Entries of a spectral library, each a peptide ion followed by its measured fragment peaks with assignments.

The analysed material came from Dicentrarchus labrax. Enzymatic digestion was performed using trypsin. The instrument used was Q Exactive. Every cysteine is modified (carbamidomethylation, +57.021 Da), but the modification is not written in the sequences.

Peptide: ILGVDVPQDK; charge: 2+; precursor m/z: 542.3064
84.04 3 Q-NH3 immonium
84.08 4 K-NH3 immonium
86.10 100 L/I immonium
87.06 1
88.04 1 D immonium
101.07 2 Q immonium
102.06 1
104.05 2
110.07 3
115.09 1
120.08 8
127.09 2
129.10 9 y(1)-H2O
130.09 2 y(1)-NH3
136.08 7
147.11 4 y(1)
157.10 2 GV internal
159.09 2
159.11 3
171.11 2 LG internal
173.13 6
175.09 1
175.12 3
183.11 1
183.15 1
187.11 2
198.12 1 PQ-CO internal
199.18 46 a(2)
201.12 2
203.09 1
223.11 1
226.12 6 PQ internal
227.18 17 b(2)
247.11 1
262.14 6 y(2)
270.18 1 LGV internal
272.12 5 GVD internal
284.20 8 b(3)
341.15 7 PQD internal
343.20 2
355.27 2
359.16 2
371.19 2 GVDV internal
373.17 1 y(3)-NH3
385.21 2 LGVD internal
390.20 2 y(3)
452.21 1
469.24 2 y(4)-H2O
487.25 46 y(4)
586.32 8 y(5)
594.30 2
639.31 2
654.30 1
701.35 7 y(6)
736.36 1
780.36 1
856.38 1
857.44 16 y(8)
970.52 2 y(9)
Chance of being right: 0.99

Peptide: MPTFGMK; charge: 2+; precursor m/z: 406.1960
60.05 15
61.01 16
70.07 75 P immonium
72.08 21
74.06 7 T immonium
84.04 10
84.08 25 K-NH3 immonium
86.10 97
87.06 15
101.07 11
102.06 7
104.05 100 M immonium
110.07 45
120.08 36 F immonium
127.09 32
129.07 5
129.10 40 y(1)-H2O
130.07 31
130.09 21 y(1)-NH3
136.08 13
143.08 100
143.12 22
147.11 39 y(1)
159.09 17
171.11 9
173.13 12
175.09 12
175.12 10
181.10 6
186.09 4
191.08 51
195.09 14
197.13 7
199.11 6
199.18 10
203.08 5
215.14 15
218.15 7
218.61 12
219.08 10
227.18 4
250.61 5
260.11 6
260.20 9
261.09 4
262.12 16
278.15 4 y(2)
284.12 5
306.14 5 TFG internal
331.23 7
333.16 29
335.17 12 y(3)
340.68 20 y(6) 2+
383.19 5
385.74 7
403.20 5 PTFG internal
445.28 4
458.24 6
482.24 14 y(4)
557.32 10
583.29 12 y(5)
586.36 5
592.34 17
680.34 20 y(6)
Chance of being right: 0.99

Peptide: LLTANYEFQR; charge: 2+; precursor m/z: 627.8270
87.06 17 N immonium
87.10 18
88.04 10
101.07 28 Q immonium
102.06 11 E immonium
104.05 34
110.07 33
115.09 11
120.08 60 F immonium
129.07 17
129.10 48
130.07 12
130.09 21
136.08 38 Y immonium
145.10 18
147.11 31
155.08 13
158.09 15 y(1)-NH3
169.10 11
173.09 13
175.12 45 y(1)
185.13 15
186.09 11
187.11 60
187.14 11
197.13 11
199.18 100 a(2)
200.14 14
201.12 13
215.10 12
215.14 20
227.18 40 b(2)
228.13 12
232.14 28
240.10 50
247.08 24
310.21 11 b(3)-H2O
329.14 13
331.21 17
351.07 23
362.07 15
369.14 64
376.19 23
379.07 15
379.09 11
394.06 16
430.28 23
450.24 26 y(3)
513.25 71
516.21 29
529.20 12
559.32 18
562.68 24
579.29 34 y(4)
584.69 14
634.32 19
713.39 13
714.38 13
739.42 23
742.35 29 y(5)
844.47 24
856.39 48 y(6)
927.43 28 y(7)
1028.48 68 y(8)
Chance of being right: 0.99

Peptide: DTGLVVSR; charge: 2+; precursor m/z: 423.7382
70.07 18
72.08 35 V immonium
74.06 5 T immonium
84.04 4
84.08 3
86.10 59 L/I immonium
88.04 5 a(1)
101.07 6
102.06 2
104.05 3
110.07 4
112.09 2 R-NH3 immonium
115.09 3
120.08 60
126.06 2
129.07 2
129.10 4
143.12 14
144.07 20
147.11 3
157.13 8
158.09 3 y(1)-NH3
171.08 4
171.11 5
171.15 2
173.13 21
175.12 23 y(1)
187.14 2
189.09 25 a(2)
199.07 11 b(2)-H2O
201.12 6
215.14 4
217.08 8 b(2)
226.12 3
229.12 3
233.16 43
234.15 3
243.13 3
245.12 4 y(2)-NH3
255.14 5
256.09 19 b(3)-H2O
261.16 9
262.15 5 y(2)
270.18 3 GLV internal
272.17 100
274.10 8 b(3)
274.19 3
298.10 2
322.66 2
344.19 2 y(3)-NH3
359.19 2
361.22 19 y(3)
373.20 3
458.24 2
460.29 29 y(4)
517.27 5
520.29 4
534.27 2
573.37 4 y(5)
587.28 8
630.39 18 y(6)
648.31 8
662.33 2
674.41 2
Chance of being right: 0.99

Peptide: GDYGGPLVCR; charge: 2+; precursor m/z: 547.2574
84.04 3
86.10 11 L/I immonium
87.06 7 GG-CO internal
88.04 7 D immonium
91.05 2
102.06 5
110.07 3
115.05 3 GG internal
119.05 3
127.05 5
127.09 2 GP-CO internal
129.10 3
131.08 8
136.08 100 Y immonium
145.06 3 a(2)
155.08 3 GP internal
157.06 3
158.09 3 y(1)-NH3
159.08 8
169.13 9
173.06 3 b(2)
174.09 5
175.12 13 y(1)
183.15 6 PL-CO internal
185.06 2
193.10 3 YG-CO internal
197.13 3
202.08 5
211.14 5 PL internal
212.10 2 GGP internal
221.09 6 YG internal
233.09 3
251.10 4
278.11 3 YGG internal
287.10 3
288.12 4
288.20 6
290.11 4
297.19 2
302.11 2
318.12 3 y(2)-NH3
322.68 8 y(5) 2+
325.19 2 GGPL internal
335.15 15 y(2)
336.12 2 b(3)
399.72 2
404.16 2
417.25 6
434.22 15 y(3)
448.25 10
516.31 7
588.30 6
644.35 26 y(5)
647.35 6
688.38 4
689.38 8
701.38 25 y(6)
758.40 41 y(7)
776.40 5
798.44 4
803.47 3
891.42 3
895.49 2
896.49 2
Chance of being right: 0.99